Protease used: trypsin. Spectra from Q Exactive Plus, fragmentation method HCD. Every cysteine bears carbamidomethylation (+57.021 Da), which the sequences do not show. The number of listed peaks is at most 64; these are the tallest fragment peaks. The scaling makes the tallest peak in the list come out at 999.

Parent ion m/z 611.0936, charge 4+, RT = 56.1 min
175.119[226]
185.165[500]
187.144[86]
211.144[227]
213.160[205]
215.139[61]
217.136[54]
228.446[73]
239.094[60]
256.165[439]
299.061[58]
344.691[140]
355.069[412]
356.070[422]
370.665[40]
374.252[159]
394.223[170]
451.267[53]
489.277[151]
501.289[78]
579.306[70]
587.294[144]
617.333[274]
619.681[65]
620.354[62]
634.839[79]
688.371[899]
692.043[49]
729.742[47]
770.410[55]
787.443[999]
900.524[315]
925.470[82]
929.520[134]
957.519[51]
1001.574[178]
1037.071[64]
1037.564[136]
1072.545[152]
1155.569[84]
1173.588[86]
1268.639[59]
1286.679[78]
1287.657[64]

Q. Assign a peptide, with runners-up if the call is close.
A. GVVITDVRPLADGFTIVAQDAKR (99%)

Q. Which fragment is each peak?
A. 175.119 -> y1, 185.165 -> VI-CO internal, 187.144 -> IT-CO internal, 211.144 -> PL internal, 213.160 -> VI internal, 215.139 -> IT internal, 256.165 -> b3, 344.691 -> y6^2+, 374.252 -> y3, 394.223 -> y7^2+, 489.277 -> y4, 501.289 -> y9^2+, 617.333 -> y5, 619.681 -> y17^3+, 688.371 -> y6, 770.410 -> y7-NH3, 787.443 -> y7, 900.524 -> y8, 1001.574 -> y9

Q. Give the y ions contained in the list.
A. y1, y3, y4, y5, y6, y7, y8, y9 and y17.

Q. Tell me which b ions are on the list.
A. b3.

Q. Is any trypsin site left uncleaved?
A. 1, C-terminal to K22.